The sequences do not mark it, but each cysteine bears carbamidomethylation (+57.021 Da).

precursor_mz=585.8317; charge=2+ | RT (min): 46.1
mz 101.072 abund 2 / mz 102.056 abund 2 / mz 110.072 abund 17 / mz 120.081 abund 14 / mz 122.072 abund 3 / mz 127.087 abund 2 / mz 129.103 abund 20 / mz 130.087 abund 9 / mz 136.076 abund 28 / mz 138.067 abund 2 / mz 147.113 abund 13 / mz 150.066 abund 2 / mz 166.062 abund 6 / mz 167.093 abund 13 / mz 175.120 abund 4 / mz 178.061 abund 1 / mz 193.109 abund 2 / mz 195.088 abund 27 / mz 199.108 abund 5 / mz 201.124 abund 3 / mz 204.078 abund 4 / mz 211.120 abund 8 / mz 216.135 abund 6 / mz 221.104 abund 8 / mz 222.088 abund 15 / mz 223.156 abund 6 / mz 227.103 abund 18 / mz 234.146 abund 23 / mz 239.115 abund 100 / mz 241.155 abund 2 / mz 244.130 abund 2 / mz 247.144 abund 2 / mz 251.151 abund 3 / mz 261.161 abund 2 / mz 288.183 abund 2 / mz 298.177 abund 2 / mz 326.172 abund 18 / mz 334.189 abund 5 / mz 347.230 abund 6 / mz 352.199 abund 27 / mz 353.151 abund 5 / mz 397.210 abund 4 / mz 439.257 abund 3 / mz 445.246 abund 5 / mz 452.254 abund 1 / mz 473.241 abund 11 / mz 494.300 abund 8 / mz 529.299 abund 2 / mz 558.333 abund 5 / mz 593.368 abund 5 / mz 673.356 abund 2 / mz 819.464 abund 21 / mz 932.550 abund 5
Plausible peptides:
1) THIPEVFLSK 0.99
Mods: none | Chemical formula: C55H87N13O15 | Monoisotopic mass: 1169.6445 Da | Mass error: +3.7 ppm | Bonds covered: 7 of 9 | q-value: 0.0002 | Protein: Vitamin D-binding protein (GC, F6T0P6) | Protein positions: 368-377 | Order taken from the database: T1-H2, P4-E5
Labelled peaks: {"102.06": "immonium E", "110.07": "immonium H", "120.08": "immonium F", "129.10": "y1-H2O", "130.09": "y1-NH3", "147.11": "y1", "199.11": "internal-PE-CO", "201.12": "internal-LS", "211.12": "a2", "216.14": "y2-H2O", "221.10": "b2-H2O", "223.16": "internal-HI-CO", "227.10": "internal-PE", "234.15": "y2", "239.12": "b2", "247.14": "internal-VF", "251.15": "internal-HI", "261.16": "internal-FL", "288.18": "y5-H2O++", "326.17": "internal-PEV", "334.19": "b3-H2O", "347.23": "y3", "352.20": "b3", "439.26": "internal-IPEV", "473.24": "internal-PEVF", "494.30": "y4", "593.37": "y5", "673.36": "internal-PEVFLS", "819.46": "y7", "932.55": "y8"}

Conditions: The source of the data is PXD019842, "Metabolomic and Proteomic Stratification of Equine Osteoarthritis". Derived from Equus caballus. Conditions of this sample: material: synovial fluid; extract: ProteoMiner depleted. The protease here was trypsin. Data acquired on Q Exactive.